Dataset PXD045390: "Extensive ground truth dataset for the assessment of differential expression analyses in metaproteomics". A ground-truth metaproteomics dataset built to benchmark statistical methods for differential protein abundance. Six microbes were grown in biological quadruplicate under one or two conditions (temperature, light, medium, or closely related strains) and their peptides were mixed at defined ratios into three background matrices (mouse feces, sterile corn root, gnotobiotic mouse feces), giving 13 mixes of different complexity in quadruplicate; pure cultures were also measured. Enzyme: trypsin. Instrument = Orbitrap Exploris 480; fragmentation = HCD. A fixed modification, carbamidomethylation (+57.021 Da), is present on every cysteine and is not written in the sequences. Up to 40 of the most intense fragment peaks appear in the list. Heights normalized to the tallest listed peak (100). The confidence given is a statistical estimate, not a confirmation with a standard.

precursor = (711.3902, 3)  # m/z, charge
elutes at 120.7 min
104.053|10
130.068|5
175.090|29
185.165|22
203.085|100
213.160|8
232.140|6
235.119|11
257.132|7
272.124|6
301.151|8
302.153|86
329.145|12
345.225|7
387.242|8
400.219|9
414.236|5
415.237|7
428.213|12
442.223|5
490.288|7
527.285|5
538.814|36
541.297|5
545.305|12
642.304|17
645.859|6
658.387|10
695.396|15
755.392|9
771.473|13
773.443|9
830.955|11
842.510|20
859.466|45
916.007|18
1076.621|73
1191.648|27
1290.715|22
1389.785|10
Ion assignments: [(203.085, "b2"), (302.153, "b3"), (1076.621, "y10"), (859.466, "y17++"), (538.814, "y10++"), (175.090, "a2"), (1191.648, "y11"), (185.165, "internal VI-CO"), (1290.715, "y12"), (842.510, "y8"), (916.007, "y18++"), (695.396, "y13++"), (771.473, "y7"), (329.145, "internal GN(+0.98)GV"), (545.305, "y5"), (235.119, "internal PH"), (830.955, "y16++"), (1389.785, "y13"), (104.053, "immonium M"), (658.387, "y6"), (773.443, "y15++"), (387.242, "a4"), (213.160, "internal VI"), (490.288, "y9++"), (345.225, "y3"), (415.237, "b4"), (232.140, "y2"), (645.859, "y12++"), (272.124, "internal N(+0.98)GV")]
Assignment: MAVIGN(+0.98)GVVVDPHALIAEIGR [secure]
Molecular formula: C94H158N26O28S
Calculated monoisotopic mass: 2131.1460 Da
Mass error: +1.3 ppm
Share of listed intensity explained: 88%
Backbone bonds with an ion: 16 of 20
Measured neutral mass: 2131.149 Da